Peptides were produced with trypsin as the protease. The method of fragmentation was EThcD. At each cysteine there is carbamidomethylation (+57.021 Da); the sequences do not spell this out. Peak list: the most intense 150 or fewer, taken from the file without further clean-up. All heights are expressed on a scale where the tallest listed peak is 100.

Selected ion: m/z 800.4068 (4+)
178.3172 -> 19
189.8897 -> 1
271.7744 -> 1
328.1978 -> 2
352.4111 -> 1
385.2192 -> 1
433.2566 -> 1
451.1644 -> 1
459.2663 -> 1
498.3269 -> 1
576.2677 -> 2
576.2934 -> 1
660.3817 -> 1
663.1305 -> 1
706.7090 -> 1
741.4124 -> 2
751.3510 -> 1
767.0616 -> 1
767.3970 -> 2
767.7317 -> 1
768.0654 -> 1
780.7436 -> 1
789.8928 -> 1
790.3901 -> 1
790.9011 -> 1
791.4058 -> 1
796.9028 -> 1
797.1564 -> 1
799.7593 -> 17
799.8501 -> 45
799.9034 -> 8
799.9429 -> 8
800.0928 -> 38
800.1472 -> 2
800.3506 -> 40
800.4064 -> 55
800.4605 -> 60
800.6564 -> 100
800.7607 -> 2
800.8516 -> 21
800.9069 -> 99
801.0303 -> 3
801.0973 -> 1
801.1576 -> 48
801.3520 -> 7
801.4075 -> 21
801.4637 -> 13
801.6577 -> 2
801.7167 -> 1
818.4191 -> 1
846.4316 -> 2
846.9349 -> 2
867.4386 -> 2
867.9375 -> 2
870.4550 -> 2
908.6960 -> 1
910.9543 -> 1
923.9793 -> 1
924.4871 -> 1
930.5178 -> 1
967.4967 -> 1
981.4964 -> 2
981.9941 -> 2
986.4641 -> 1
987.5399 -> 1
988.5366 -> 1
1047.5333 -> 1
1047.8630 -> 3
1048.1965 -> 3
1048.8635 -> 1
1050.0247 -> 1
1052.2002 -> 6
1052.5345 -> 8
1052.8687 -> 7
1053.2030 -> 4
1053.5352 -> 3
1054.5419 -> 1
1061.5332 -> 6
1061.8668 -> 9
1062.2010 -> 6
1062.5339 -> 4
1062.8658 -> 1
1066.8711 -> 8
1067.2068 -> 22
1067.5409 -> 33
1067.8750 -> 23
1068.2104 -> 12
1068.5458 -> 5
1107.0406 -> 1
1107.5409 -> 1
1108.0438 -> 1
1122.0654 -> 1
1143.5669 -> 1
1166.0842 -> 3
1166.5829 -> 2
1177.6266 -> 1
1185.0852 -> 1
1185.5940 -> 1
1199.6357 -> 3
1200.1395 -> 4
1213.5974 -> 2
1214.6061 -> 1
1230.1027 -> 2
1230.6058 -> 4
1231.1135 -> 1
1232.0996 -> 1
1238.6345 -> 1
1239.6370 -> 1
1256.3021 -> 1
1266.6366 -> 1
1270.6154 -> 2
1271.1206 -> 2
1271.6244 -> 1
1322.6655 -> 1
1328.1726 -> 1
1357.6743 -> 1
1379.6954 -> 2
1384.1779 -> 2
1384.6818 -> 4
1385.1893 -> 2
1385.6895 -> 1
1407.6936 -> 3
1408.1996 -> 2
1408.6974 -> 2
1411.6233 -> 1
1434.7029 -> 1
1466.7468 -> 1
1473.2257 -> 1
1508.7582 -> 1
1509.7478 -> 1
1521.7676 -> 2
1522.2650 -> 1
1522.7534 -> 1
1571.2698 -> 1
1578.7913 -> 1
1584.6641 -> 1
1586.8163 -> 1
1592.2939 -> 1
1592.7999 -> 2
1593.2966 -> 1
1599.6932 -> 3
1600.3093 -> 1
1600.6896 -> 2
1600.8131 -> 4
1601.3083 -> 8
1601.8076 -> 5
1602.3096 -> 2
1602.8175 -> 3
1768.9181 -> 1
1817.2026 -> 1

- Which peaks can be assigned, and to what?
  prec^4+ M+1 800.6564
prec^4+ M+2 800.9069
prec^4+ 800.4064
prec^4+ M+3 801.1576
prec^3+ M+2 1067.5409
prec^3+ M+3 1067.8750
prec^3+ M+1 1067.2068
prec^3+ 1066.8711
c(23)^2+ M+1 1230.6058
z(27)^2+ M+1 1384.6818
c(27)^2+ 1407.6936
c(27)^2+ M+1 1408.1996
z(7) 741.4124
c(27)^2+ M+2 1408.6974
c(23)^2+ 1230.1027
z(8) 870.4550
z(17)^2+ M+1 867.9375
z(27)^2+ 1384.1779
z(27)^2+ M+2 1385.1893
z(25)^2+ 1270.6154
c(16)^2+ 846.4316
z(13) 1379.6954
z(19)^2+ M+1 981.9941
c(16)^2+ M+1 846.9349
z(19)^2+ 981.4964
z(24)^2+ 1213.5974
z(17)^2+ 867.4386
z(25)^2+ M+1 1271.1206
c(13) 1466.7468
c(3) 433.2566
y(15)^2+ 791.4058
z(27)^2+ M+3 1385.6895
c(9) 987.5399
z(21)^2+ M+1 1107.5409
z(21)^2+ 1107.0406
z(23)^2+ 1185.0852
c(11) 1238.6345
z(18)^2+ 923.9793
c(23)^2+ M+2 1231.1135
z(28)^2+ 1434.7029
z(23)^2+ M+1 1185.5940
c(17)^2+ 910.9543
z(21)^2+ M+2 1108.0438
c(18)^2+ 967.4967
c(11) M+1 1239.6370
z(25)^2+ M+2 1271.6244
y(22)^2+ 1143.5669
c(21)^2+ 1122.0654
z(12) 1266.6366
z(14) 1508.7582
c(5) 660.3817
z(23)^3+ 790.3901
c(8) 930.5178
y(3)-17 385.2192
z(18)^2+ M+1 924.4871
c(9) M+1 988.5366
y(4) 459.2663

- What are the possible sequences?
  * KWTNINGVGNHDLAPGEIATHSEAINGQVR: 98%

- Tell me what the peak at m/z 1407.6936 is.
  Identity of m/z 1407.6936: c(27)^2+ - the first 27 residues (KWTNINGVGNHDLAPGEIATHSEAING), charge 2+.

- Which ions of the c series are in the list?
  c3, c5, c8, c9, c11, c13, c16, c17, c18, c21, c23 and c27.